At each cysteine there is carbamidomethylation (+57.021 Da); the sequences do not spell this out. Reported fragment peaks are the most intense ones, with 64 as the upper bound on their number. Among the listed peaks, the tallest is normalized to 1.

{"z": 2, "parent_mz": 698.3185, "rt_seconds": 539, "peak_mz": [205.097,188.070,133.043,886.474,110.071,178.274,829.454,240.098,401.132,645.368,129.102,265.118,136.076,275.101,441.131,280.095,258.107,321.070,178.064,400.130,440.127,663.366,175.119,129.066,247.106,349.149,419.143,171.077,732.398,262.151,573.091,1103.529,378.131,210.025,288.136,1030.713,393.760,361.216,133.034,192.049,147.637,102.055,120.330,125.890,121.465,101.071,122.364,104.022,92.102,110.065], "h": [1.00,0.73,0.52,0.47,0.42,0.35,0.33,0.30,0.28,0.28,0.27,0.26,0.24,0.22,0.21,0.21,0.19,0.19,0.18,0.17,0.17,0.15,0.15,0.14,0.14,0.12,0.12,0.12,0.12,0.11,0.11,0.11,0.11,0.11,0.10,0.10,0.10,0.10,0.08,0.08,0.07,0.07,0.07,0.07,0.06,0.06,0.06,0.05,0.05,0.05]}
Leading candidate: EYGCGPSGQVVSR
Chance of being right: 99%
Mods: only the fixed ones; Matched intensity: 31%; Bond coverage: 8 of 12; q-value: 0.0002; Protein: Testis-specific Y-encoded-like protein 5 (TSPYL5, Q86VY4); Species: Homo sapiens; Precursor neutral mass: 1394.622 Da; Residues the ladder does not order: E1-Y2, G3-C4, G8-V10
Fragment annotation: imm Q = 101.07, a1 = 102.06, imm C(cam) = 133.04, imm Y = 136.08, y1 = 175.12, y2 = 262.15, a2 = 265.12, b2-H2O = 275.10, y3 = 361.22, y6 = 645.37, y7 = 732.40, y8 = 829.45, y9 = 886.47, y11 = 1103.53

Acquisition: Source species: Homo sapiens. Sample conditions: material: conditioned medium; strain: follower subpopulation. The sample was digested using trypsin. The instrument was Thermo Orbitrap Fusion Lumos Tribrid, and the fragmentation method was HCD.